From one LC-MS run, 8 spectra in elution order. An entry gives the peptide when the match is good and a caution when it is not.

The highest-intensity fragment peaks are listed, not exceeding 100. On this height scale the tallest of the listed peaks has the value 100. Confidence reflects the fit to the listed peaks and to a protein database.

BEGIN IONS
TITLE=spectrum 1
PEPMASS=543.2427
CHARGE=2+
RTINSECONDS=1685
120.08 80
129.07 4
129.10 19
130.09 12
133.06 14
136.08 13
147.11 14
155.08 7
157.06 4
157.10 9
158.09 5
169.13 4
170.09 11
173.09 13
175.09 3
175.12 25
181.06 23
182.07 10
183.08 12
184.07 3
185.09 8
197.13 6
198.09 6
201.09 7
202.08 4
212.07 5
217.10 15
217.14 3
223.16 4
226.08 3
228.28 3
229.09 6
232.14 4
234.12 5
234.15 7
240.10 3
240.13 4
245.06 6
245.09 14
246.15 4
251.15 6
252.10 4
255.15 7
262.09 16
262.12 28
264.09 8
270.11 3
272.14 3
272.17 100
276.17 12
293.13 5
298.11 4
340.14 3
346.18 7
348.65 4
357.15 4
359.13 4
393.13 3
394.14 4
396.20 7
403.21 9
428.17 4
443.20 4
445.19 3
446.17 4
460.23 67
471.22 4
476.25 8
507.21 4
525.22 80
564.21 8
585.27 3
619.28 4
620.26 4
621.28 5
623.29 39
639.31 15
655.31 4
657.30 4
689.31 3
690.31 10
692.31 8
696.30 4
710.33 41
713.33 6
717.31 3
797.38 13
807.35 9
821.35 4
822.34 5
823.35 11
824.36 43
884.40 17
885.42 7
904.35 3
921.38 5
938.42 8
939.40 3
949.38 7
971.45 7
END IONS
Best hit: FNNSYGGGGGR (prob. 99%)
Theoretical neutral mass: 1084.4686 Da
Precursor mass error: +2.0 ppm
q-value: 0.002
Fragment ions: {"imm. F": 120.08, "imm. Y": 136.08, "y1-NH3": 158.09, "y1": 175.12, "internal GGGG": 229.09, "y2": 232.14, "a2": 234.12, "b2-NH3": 245.09, "b2": 262.12, "y3-NH3": 272.14, "y4": 346.18, "b3-NH3": 359.13, "y5": 403.21, "y6-NH3": 443.20, "b4-H2O": 445.19, "y6": 460.23, "y7": 623.29, "y8-H2O": 692.31, "y9-NH3": 807.35, "y9": 824.36, "y10-NH3": 921.38}

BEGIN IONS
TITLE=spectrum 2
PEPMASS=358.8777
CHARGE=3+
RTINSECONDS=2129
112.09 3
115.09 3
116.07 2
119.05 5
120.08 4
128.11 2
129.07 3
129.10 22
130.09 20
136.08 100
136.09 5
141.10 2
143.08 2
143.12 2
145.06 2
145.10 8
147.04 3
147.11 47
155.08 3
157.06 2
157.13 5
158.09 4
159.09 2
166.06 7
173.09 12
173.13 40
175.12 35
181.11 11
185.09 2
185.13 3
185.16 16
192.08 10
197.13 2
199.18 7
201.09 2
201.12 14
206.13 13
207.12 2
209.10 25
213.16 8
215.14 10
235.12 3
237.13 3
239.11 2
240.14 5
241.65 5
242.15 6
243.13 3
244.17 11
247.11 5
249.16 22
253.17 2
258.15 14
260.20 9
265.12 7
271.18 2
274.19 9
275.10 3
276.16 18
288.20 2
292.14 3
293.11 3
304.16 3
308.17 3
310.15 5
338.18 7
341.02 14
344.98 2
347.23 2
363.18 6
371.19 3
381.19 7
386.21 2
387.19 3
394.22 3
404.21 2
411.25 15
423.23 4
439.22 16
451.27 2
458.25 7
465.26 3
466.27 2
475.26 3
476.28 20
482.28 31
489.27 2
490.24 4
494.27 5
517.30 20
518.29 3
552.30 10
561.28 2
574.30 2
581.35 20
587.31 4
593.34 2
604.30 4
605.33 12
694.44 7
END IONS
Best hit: AHTAIVAHVR (prob. 99%)
Theoretical neutral mass: 1073.6094 Da
Precursor mass error: +1.7 ppm
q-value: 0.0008
Fragment ions: {"imm. R-NH3": 112.09, "y1-NH3": 158.09, "y1": 175.12, "a2": 181.11, "y3^2": 206.13, "b2": 209.10, "y4^2": 241.65, "y2": 274.19, "b3-H2O": 292.14, "internal VAH": 308.17, "b3": 310.15, "b4-H2O": 363.18, "b4": 381.19, "y3-NH3": 394.22, "y3": 411.25, "internal HTAI": 423.23, "y4-NH3": 465.26, "y4": 482.28, "b5": 494.27, "y5": 581.35, "b6": 593.34, "y6": 694.44}

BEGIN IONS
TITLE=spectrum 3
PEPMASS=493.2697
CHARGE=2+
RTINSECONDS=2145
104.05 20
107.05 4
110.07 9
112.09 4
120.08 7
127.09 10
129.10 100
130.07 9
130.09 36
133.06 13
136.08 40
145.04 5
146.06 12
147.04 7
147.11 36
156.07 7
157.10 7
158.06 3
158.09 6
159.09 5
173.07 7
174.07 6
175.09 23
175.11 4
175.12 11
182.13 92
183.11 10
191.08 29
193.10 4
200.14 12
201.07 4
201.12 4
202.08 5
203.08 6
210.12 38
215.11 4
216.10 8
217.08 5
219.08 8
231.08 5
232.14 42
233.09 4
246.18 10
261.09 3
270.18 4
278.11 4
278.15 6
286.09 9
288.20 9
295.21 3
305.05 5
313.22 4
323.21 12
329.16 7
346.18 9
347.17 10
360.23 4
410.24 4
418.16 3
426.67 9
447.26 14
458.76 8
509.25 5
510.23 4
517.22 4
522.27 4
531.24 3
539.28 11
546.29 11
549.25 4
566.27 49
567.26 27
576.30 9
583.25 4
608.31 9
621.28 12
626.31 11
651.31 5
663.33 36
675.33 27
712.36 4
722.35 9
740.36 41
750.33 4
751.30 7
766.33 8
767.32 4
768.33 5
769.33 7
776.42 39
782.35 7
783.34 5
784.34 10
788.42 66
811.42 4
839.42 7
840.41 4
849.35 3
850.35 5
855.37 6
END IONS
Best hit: unidentified

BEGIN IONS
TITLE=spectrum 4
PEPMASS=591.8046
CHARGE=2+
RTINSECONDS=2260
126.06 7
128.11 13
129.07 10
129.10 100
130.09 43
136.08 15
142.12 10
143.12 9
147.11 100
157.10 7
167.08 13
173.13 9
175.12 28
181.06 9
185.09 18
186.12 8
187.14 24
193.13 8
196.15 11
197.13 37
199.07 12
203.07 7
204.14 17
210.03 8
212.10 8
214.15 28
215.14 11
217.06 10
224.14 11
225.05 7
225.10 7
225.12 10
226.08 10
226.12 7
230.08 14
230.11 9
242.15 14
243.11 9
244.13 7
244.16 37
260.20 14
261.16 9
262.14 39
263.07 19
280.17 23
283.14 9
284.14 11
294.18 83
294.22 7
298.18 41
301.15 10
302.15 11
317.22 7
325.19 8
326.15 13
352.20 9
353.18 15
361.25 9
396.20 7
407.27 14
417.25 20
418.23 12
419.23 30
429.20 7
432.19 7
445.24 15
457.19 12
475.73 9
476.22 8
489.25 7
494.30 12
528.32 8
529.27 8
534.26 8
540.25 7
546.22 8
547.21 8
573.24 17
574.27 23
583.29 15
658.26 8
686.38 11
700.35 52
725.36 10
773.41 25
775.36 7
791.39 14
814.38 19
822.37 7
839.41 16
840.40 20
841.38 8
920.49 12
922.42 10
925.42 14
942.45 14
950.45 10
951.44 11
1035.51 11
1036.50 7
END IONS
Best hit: LTQNGKMDFK selected as M+1 (prob. 99%)
Theoretical neutral mass: 1180.5910 Da
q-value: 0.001
Fragment ions: {"y1-H2O": 129.10, "y1-NH3": 130.09, "y1": 147.11, "a2": 187.14, "b2-H2O": 197.13, "b2": 215.14, "y2": 294.18, "b3-H2O": 325.19, "internal GKMD": 432.19, "y8-NH3^2": 475.73, "y4": 540.25, "y6": 725.36, "b7": 773.41, "y7-NH3": 822.37, "y7": 839.41, "y8-NH3": 950.45}

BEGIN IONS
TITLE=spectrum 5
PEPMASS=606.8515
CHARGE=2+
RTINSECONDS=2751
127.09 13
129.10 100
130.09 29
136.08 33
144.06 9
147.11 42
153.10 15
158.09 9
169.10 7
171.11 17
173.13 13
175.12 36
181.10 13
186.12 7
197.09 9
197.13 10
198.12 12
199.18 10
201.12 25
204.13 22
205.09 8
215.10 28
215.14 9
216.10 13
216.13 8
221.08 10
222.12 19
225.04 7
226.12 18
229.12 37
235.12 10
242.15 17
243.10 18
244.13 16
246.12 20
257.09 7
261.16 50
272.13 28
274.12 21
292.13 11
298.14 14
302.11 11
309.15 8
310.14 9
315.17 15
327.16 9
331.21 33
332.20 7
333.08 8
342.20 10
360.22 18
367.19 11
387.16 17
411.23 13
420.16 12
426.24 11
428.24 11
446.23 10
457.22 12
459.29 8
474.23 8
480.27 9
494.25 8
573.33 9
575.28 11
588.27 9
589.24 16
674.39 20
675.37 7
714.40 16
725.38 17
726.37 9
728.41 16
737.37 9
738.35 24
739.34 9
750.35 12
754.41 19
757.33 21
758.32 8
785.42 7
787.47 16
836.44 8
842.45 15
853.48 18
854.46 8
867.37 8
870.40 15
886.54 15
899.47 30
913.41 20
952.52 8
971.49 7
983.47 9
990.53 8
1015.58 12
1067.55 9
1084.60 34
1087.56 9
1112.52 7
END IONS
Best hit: KS[Dehydrated]EVITNVVNK (prob. 70%) or KSE[Dehydrated]VITNVVNK (prob. 20%)
Fragment ions for the first candidate: {"y1-H2O": 129.10, "y1-NH3": 130.09, "y1": 147.11, "b2-NH3": 181.10, "b2": 198.12, "y2-NH3": 244.13, "y2": 261.16, "internal S[Dehydrated]EV": 298.14, "b3-H2O": 309.15, "b3-NH3": 310.14, "internal TNV": 315.17, "b3": 327.16, "internal EVI": 342.20, "y3": 360.22, "internal S[Dehydrated]EVI": 411.23, "b4": 426.24, "y4": 459.29, "y5": 573.33, "y6": 674.39, "b7-NH3": 737.37, "b7": 754.41, "y7": 787.47, "b8-NH3": 836.44, "b8": 853.48, "y8": 886.54, "y9": 1015.58, "y10": 1084.60}

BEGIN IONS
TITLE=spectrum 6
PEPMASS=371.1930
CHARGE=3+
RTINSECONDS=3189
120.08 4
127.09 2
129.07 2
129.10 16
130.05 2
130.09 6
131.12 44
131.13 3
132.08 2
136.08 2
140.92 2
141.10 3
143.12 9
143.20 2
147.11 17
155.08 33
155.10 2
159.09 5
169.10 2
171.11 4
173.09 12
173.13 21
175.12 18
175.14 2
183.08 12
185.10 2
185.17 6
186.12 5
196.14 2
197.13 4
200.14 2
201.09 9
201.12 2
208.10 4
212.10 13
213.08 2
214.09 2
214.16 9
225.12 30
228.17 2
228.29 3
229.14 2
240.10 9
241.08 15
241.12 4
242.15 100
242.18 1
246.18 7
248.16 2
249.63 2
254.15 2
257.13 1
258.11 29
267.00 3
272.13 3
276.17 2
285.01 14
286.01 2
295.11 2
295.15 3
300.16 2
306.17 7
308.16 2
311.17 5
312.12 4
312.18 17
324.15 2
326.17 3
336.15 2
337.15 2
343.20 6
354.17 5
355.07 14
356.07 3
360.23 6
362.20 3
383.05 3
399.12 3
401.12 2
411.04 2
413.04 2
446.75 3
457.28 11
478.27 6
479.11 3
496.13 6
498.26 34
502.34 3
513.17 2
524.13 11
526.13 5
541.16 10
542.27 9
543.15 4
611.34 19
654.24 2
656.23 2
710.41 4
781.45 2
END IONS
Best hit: EAEAVIWHR selected as M+1 (prob. 90%)
Theoretical neutral mass: 1109.5618 Da
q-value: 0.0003
Fragment ions: {"imm. W": 159.09, "a2": 173.09, "y1": 175.12, "b2-H2O": 183.08, "b2": 201.09, "y3-NH3^2": 241.12, "y3^2": 249.63, "internal AEA": 272.13, "y2-NH3": 295.15, "y4^2": 306.17, "b3-H2O": 312.12, "y2": 312.18, "y7-H2O^2": 446.75, "y3": 498.26, "y4": 611.34, "y5": 710.41, "y6": 781.45}

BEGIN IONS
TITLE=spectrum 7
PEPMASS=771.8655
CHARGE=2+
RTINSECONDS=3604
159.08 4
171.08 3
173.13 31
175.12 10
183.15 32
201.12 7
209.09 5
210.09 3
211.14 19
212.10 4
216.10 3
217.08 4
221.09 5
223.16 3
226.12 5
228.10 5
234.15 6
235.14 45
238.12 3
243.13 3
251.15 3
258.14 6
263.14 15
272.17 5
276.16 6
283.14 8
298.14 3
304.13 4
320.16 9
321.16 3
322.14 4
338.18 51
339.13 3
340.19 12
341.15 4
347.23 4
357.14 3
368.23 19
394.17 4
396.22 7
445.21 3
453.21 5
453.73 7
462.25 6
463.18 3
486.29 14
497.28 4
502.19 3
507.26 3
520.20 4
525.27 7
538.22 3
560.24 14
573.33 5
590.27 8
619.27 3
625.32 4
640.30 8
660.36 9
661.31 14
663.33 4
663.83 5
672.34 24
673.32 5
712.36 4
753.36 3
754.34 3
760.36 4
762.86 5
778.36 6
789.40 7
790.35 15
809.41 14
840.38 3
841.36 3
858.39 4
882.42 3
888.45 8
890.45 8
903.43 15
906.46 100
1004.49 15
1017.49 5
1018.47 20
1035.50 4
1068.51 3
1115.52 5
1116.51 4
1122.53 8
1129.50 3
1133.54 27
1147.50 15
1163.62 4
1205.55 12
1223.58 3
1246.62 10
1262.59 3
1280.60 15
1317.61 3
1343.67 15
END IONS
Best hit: KN[Ammonia-loss]GLEDLEAHDYR (prob. 60%)
Fragment ions: {"y1": 175.12, "b2-NH3": 209.09, "b2": 226.12, "b3": 283.14, "y2-NH3": 321.16, "y2": 338.18, "a4": 368.23, "b4": 396.22, "y3": 453.21, "a5": 497.28, "b5-H2O": 507.26, "b5": 525.27, "y4": 590.27, "b6": 640.30, "y5": 661.31, "parent-H2O^2": 762.86, "y6": 790.35, "b8": 882.42, "y7": 903.43, "y8": 1018.47, "y9-H2O": 1129.50, "y9": 1147.50, "b11": 1205.55, "y11": 1317.61}

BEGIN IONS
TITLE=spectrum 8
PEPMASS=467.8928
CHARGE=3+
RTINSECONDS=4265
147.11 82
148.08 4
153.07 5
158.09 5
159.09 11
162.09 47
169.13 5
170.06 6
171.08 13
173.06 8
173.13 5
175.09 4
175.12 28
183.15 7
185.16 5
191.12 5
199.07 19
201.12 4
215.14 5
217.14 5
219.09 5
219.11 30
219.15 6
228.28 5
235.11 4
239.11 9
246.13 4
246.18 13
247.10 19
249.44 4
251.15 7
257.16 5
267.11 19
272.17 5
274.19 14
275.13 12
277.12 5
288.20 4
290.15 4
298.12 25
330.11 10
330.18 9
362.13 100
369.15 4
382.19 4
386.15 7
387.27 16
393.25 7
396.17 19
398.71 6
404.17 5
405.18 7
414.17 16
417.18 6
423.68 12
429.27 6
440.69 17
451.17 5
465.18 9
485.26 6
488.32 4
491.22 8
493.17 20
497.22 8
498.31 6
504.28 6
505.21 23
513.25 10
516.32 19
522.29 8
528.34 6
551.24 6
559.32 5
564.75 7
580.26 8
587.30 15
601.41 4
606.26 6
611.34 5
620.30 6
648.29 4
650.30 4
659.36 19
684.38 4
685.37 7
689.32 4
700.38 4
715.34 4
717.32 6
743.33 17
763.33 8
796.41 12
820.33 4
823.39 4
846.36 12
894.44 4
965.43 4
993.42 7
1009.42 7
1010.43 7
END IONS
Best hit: [Delta:H(2)C(2)]-YGDMLHHEFVK (prob. 90%)
Theoretical neutral mass: 1400.6547 Da
Precursor mass error: +1.3 ppm
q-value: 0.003
Fragment ions: {"y1": 147.11, "a1": 162.09, "internal GD": 173.06, "a2": 219.11, "internal HE-CO": 239.11, "y2": 246.18, "b2": 247.10, "internal LH": 251.15, "internal HE": 267.11, "internal HH": 275.13, "internal EF": 277.12, "y5^2": 330.18, "b3": 362.13, "internal MLH": 382.19, "y3": 393.25, "internal HEF-H2O": 396.17, "y6^2": 398.71, "internal HHE": 404.17, "internal HEF": 414.17, "b7^2": 440.69, "a4": 465.18, "b4": 493.17, "internal DMLH": 497.22, "y4-H2O": 504.28, "b8^2": 505.21, "internal HEFV": 513.25, "y4": 522.29, "internal HHEF": 551.24, "b5": 606.26, "y5": 659.36, "b6": 743.33, "y6": 796.41, "b8": 1009.42, "b8 iso1": 1010.43}

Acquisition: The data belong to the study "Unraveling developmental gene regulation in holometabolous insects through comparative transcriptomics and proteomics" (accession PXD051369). Organism(s): Bombyx mori. Digestion of the proteins employed trypsin. Data were collected with HCD fragmentation on Orbitrap Exploris 480.